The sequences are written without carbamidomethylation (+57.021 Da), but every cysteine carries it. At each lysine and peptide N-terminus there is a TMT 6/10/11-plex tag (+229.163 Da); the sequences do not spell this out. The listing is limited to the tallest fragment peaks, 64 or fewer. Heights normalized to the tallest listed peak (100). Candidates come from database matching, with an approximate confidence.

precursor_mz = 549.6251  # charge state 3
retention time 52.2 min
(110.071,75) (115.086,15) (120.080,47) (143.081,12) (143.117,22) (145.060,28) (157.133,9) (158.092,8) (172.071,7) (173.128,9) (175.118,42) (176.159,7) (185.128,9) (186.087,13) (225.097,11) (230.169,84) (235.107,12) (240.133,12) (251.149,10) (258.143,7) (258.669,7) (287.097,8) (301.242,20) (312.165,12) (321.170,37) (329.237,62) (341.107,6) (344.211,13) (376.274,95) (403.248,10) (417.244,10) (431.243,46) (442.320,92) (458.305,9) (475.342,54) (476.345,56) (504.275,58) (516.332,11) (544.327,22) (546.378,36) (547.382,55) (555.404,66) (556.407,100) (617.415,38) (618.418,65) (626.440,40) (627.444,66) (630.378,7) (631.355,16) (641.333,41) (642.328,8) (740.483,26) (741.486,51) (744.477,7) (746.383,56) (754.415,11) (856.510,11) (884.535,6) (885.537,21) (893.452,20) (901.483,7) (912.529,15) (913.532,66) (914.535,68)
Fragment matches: 175.118 -> y1; 417.244 -> y3; 504.275 -> y4; 641.333 -> y5; 321.170 -> y5^2; 754.415 -> y6; 901.483 -> y7; 344.211 -> b1; 431.243 -> b2; 544.327 -> b3; 631.355 -> b4; 746.383 -> b5; 893.452 -> b6; 158.092 -> y1-NH3; 312.165 -> y5-H2O^2; 403.248 -> a2; 516.332 -> a3; 110.071 -> imm H; 120.080 -> imm F; 230.169 -> intact tag
Best hit: NSISN[+0.9840]FLHSLER (confident, 99%)
Modified residues: deamidation on N5 | Theoretical neutral mass: 1645.8627 Da | Precursor mass error: -5.6 ppm | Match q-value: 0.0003 | From protein: Acetyl-CoA carboxylase 1 (Acaca, Q5SWU9) | Protein positions: 645-656 | Taxon: Mus musculus | Observed mass: 1645.853 Da

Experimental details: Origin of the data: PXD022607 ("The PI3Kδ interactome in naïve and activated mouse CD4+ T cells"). The sample was obtained from Mus musculus. The sample: material: CD4+ T cell blasts; extract: streptavidin affinity purification; mixed: p110δ-AviTag vs control pull-down, unstimulated vs TCR-stimulated. Digestion: trypsin. The mass spectrometer used was Q Exactive Plus, with HCD as the fragmentation method.